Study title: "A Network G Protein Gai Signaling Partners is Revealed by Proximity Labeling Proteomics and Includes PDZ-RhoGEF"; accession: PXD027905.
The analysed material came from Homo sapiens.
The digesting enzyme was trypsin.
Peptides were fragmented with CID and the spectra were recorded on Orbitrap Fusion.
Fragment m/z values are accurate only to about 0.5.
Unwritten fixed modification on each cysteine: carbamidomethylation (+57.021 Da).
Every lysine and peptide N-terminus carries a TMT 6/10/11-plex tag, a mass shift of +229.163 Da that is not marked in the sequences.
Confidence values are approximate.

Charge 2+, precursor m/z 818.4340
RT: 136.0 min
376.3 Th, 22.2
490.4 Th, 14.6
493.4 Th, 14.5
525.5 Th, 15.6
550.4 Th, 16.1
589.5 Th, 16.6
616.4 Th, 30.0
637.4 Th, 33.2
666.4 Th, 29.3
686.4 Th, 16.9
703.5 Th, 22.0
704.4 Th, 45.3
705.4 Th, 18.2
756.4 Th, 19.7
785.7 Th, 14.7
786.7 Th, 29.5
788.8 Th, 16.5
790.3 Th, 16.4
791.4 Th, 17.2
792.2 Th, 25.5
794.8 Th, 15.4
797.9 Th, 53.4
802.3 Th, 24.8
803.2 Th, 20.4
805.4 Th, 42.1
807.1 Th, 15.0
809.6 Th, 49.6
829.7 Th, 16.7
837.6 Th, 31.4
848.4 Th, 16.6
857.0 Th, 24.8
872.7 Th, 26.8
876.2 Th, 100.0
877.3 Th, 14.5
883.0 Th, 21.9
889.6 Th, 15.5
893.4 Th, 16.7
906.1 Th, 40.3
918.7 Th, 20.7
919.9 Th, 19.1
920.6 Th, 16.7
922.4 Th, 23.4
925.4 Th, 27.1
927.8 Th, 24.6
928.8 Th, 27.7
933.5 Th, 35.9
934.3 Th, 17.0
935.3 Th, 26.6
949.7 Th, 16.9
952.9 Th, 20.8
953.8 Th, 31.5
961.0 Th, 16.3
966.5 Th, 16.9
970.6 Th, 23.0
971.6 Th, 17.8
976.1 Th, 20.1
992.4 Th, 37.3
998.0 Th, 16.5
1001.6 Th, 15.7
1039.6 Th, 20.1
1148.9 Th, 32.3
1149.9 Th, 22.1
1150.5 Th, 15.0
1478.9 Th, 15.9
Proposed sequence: CYLFWSSSK - 90%
Modified residues: only the fixed ones
Chemical formula: C71[13C]8H116N14[15N]2O19S
Error: +0.1 ppm
Intensity explained: 13%
Measured neutral mass: 1634.853 Da
Assigned peaks: 376.3 y1; 525.5 a2; 550.4 y3; 637.4 y4; 666.4 b3; 809.6 precursor-H2O++; 970.6 y6; 971.6 y6 isotope